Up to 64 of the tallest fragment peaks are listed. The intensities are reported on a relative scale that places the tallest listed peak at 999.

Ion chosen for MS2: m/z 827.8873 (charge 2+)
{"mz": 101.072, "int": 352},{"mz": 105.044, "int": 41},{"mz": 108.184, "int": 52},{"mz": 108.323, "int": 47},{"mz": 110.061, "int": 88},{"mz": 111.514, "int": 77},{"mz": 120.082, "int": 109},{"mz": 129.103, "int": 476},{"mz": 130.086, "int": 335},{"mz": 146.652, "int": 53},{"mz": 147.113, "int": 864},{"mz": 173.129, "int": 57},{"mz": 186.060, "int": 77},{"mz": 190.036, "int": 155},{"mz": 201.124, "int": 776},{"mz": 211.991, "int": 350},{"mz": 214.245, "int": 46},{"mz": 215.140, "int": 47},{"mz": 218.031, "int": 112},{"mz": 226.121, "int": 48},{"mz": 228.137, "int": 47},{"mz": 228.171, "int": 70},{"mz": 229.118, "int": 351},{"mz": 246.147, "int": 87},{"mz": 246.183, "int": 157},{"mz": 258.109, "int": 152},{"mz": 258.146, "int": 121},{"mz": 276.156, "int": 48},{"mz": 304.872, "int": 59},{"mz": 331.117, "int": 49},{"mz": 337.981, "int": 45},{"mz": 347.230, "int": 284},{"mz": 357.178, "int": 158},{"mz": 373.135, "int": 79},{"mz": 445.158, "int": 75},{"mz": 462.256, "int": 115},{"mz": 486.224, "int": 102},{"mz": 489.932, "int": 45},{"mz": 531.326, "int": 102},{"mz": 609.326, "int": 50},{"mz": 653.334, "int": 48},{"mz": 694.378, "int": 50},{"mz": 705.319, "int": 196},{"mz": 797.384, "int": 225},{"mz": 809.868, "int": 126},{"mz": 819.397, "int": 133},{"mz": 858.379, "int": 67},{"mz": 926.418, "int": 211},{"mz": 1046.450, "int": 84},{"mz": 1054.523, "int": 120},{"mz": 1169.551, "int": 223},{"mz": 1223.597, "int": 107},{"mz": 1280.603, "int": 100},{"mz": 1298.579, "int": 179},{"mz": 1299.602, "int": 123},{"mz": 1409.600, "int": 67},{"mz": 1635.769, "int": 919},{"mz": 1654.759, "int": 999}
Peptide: DLQEDKEGMFDTVK, confident, 99%
Calculated mass: 1653.7556 Da | Mass error: +2.7 ppm | Backbone bonds with an ion: 11 of 13 | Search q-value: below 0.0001 | Species: Bacillus subtilis | Order not shown by the fragments: D1-L2, G8-M9
Fragment ions: 1654.759 [parent] | 147.113 [y1] | 201.124 [a2] | 129.103 [y1-H2O] | 101.072 [imm. Q] | 229.118 [b2] | 130.086 [y1-NH3] | 347.230 [y3] | 797.384 [y7] | 1169.551 [y10] | 926.418 [y8] | 705.319 [y12-NH3^2] | 1298.579 [y11] | 357.178 [b3] | 246.183 [y2] | 258.109 [internal QE] | 258.146 [internal KE] | 1054.523 [y9] | 462.256 [y4] | 120.082 [imm. F] | 486.224 [b4] | 1280.603 [y11-H2O] | 1046.450 [b9] | 373.135 [internal QED] | 228.171 [y2-H2O] | 1409.600 [b12] | 858.379 [b7] | 609.326 [y5]

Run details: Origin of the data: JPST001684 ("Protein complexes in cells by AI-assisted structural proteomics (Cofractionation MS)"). The sample was taken from Bacillus subtilis subsp. subtilis str. 168. The sample: strain: 168. Protease for the digest: trypsin. The spectra were recorded on Q Exactive.